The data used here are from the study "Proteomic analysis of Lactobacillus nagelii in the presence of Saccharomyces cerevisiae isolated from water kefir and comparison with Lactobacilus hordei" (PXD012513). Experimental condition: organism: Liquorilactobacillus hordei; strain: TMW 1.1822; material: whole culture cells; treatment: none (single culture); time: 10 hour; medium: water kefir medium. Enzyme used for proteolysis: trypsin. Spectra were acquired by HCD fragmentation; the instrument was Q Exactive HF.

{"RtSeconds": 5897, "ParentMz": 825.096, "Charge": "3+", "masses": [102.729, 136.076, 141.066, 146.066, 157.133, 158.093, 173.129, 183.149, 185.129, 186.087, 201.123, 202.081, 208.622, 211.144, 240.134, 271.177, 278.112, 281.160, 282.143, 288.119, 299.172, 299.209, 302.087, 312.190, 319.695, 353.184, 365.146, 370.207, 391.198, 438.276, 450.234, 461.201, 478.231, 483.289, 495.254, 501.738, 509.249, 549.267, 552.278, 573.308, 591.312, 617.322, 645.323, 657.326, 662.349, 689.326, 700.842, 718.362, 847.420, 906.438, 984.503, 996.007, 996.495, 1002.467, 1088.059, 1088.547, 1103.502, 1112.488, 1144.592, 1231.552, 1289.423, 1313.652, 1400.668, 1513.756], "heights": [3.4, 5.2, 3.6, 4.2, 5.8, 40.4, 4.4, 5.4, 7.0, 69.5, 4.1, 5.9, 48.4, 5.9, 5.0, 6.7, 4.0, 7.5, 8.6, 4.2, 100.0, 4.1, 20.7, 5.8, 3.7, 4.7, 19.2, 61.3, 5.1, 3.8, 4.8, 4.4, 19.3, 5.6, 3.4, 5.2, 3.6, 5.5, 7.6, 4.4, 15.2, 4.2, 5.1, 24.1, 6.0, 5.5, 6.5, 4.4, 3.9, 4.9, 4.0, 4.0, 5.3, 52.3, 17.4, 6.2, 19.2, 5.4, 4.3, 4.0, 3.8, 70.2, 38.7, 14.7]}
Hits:
* NAIAISNYLLSPITPSEHGYNAK (confidence 0.99)
Elemental formula: C111H173N29O35; Species: Liquorilactobacillus nagelii; Neutral mass: 2472.266 Da
Annotation: 495.254 = y4, 552.278 = y5, 689.326 = y6, 1002.467 = y9, 501.738 = y9 2+, 1103.502 = y10, 1313.652 = y12, 657.326 = y12 2+, 1400.668 = y13, 700.842 = y13 2+, 1513.756 = y14, 996.007 = y18 2+, 1088.059 = y20 2+, 1144.592 = y21 2+, 186.087 = b2, 299.172 = b3, 370.207 = b4, 483.289 = b5, 847.420 = b8, 201.123 = y2-NH3, 478.231 = y4-NH3, 281.160 = b3-H2O, 282.143 = b3-NH3, 353.184 = b4-NH3, 158.093 = a2, 271.177 = a3, 157.133 = internal AI-CO, 183.149 = internal PI-CO, 185.129 = internal AI, 202.081 = internal SN, 211.144 = internal PI, 278.112 = internal NY, 312.190 = internal PIT, 365.146 = internal SNY, 391.198 = internal NYL, 136.076 = imm Y